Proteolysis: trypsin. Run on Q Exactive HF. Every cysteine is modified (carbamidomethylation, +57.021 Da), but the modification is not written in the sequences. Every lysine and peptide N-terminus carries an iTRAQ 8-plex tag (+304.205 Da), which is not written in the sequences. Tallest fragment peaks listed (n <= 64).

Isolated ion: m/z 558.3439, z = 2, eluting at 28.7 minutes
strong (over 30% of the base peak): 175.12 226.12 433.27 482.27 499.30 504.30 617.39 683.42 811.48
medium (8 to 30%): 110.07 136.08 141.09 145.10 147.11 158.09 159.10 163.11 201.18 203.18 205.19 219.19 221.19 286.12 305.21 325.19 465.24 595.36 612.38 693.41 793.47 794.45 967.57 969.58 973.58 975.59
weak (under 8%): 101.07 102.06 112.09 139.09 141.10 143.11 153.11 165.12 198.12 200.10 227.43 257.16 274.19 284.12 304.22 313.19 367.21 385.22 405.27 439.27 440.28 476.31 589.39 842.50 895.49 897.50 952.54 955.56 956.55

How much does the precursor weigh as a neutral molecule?
1114.673 Da, the result of (m/z minus 1.00728) times 2.

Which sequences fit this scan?
QALPQVR
Confidence: 0.90

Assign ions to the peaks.
mz,ion
101.07,Q immonium
112.09,R-NH3 immonium
158.09,y1-NH3
175.12,y1
198.12,internal PQ-CO
226.12,internal PQ
257.16,y2-NH3
274.19,y2
325.19,internal PQV
385.22,y3-NH3
405.27,a1
433.27,b1
476.31,a2
482.27,y4-NH3
499.30,y4
504.30,b2
589.39,a3
595.36,y5-NH3
612.38,y5
617.39,b3
683.42,y6
842.50,b5